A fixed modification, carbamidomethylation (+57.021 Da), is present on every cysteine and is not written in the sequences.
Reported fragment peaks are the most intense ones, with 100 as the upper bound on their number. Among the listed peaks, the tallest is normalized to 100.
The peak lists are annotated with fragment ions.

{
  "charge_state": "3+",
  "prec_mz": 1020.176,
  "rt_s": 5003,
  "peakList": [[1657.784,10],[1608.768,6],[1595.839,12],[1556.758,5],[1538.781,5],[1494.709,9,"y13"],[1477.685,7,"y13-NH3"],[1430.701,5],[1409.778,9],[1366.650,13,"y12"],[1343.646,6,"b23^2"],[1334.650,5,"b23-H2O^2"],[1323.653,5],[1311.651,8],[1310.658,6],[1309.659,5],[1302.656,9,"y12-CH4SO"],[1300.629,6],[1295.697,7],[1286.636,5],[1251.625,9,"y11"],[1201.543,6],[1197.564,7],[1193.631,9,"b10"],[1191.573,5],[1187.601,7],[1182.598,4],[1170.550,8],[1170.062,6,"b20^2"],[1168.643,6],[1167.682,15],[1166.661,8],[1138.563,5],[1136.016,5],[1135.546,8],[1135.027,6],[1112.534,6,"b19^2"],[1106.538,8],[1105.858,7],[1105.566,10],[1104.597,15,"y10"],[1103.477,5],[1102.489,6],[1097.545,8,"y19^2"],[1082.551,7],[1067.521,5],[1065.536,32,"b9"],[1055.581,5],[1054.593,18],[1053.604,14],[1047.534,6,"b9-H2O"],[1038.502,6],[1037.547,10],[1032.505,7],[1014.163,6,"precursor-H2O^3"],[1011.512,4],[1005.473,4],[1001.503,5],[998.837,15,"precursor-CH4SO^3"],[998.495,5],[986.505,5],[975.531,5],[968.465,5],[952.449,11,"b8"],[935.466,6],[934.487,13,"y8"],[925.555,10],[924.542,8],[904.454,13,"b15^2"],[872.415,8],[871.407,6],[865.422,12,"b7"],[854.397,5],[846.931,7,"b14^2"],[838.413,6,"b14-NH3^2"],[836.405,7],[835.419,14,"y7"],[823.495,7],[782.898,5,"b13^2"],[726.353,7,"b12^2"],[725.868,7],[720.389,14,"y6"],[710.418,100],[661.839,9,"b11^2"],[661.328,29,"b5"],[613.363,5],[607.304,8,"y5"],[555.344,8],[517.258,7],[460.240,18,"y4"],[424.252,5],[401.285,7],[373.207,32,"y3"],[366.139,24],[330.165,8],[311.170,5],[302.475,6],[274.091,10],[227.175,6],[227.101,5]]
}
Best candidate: FRIEDGFSLKEQ(+0.98)LQDM(+15.99)GLVDLFSPEK
Probability: 0.80

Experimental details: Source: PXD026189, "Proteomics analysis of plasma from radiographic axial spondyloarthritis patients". Sample organism: Homo sapiens. The sample: material: depleted plasma; time: baseline; treatment: none (pre-treatment); clinical group: axial spondyloarthritis, non-responder. Cleaved with trypsin. Acquisition was done on Q Exactive HF.